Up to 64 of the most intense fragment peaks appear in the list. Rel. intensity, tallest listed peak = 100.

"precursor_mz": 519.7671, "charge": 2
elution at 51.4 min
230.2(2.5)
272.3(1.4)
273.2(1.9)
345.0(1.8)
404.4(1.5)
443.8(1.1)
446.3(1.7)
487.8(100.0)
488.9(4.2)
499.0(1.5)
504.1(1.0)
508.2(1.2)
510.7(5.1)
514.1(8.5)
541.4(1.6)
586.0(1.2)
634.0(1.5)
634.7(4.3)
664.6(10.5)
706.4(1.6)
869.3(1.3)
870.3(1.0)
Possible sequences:
1. (+229.16)-EGM(+15.99)MGLR: 30%
2. (+229.16)-EGMM(+15.99)GLR: 30%
The site of the modification is ambiguous.
Fragment ions for the leading candidate: p-H2O++ (510.7)

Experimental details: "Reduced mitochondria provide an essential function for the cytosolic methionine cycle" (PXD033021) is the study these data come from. Organism(s): Paratrimastix pyriformis. The sample: material: cells; tmt channels: differential centrifugation subcellular fractions (LOPIT). The digesting enzyme was trypsin. Mass spectrometer Orbitrap Fusion, fragmentation CID. Fragments were measured at unit resolution, so match them within 0.5 m/z.